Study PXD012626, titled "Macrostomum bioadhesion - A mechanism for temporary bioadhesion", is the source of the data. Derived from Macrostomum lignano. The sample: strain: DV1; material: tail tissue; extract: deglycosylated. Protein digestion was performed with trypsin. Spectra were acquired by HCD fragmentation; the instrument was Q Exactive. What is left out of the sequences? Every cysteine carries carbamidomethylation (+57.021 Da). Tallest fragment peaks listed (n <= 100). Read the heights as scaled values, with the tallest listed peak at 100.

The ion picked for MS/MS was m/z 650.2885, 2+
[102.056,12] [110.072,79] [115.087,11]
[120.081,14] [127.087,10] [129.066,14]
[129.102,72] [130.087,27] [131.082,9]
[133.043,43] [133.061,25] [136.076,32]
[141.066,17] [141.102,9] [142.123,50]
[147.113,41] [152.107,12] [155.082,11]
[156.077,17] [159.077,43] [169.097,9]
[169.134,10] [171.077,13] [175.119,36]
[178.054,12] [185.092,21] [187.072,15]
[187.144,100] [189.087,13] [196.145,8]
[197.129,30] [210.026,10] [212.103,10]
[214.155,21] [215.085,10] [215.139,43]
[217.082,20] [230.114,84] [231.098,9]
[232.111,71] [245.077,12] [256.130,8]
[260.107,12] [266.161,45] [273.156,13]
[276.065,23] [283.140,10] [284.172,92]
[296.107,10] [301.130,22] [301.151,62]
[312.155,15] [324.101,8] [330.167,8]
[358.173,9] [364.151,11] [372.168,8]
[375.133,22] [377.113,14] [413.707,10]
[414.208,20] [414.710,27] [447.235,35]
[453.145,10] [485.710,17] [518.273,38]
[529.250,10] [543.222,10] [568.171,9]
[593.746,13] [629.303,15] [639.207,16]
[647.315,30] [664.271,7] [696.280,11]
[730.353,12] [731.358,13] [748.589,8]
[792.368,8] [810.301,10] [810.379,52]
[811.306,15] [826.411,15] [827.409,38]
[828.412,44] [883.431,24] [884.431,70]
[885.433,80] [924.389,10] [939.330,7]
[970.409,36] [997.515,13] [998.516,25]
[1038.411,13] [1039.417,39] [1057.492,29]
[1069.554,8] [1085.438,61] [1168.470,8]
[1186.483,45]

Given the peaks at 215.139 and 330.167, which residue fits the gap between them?
The peaks are 115.028 apart, matching aspartate (D) with residue mass 115.027.

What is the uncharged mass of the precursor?
(m/z − 1.00728) × 2 = 1298.562 Da.

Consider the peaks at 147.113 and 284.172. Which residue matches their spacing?
The observed gap, 137.059, agrees with the residue mass of histidine (H), 137.059.

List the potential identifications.
ITDCYEAYHK - 99%

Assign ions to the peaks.
187.14 a2 | 284.17 y2 | 110.07 H immonium | 129.10 y1-H2O | 1085.44 y8 | 810.38 y6 | 266.16 y2-H2O | 1186.48 y9 | 133.04 C(cam) immonium | 215.14 b2 | 147.11 y1 | 518.27 y4 | 970.41 y7 | 447.24 y3 | 136.08 Y immonium | 647.32 y5 | 197.13 b2-H2O | 130.09 y1-NH3 | 485.71 y7++ | 629.30 y5-H2O | 312.16 b3-H2O | 377.11 internal TDC | 593.75 y9++ | 102.06 E immonium | 364.15 internal YEA | 543.22 y8++ | 453.15 internal CYE | 568.17 internal DCYE | 372.17 internal AYH | 1168.47 y9-H2O | 792.37 y6-H2O | 330.17 b3

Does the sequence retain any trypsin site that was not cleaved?
None.

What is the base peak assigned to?
The ion observed at m/z 187.144 is a2. It represents the first 2 residues (IT), charge 1+, minus CO.

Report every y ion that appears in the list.
y1, y2, y3, y4, y5, y6, y7, y8 and y9.

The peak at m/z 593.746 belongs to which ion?
Ion y9++ is the peak at m/z 593.746: the last 9 residues (TDCYEAYHK), charge 2+.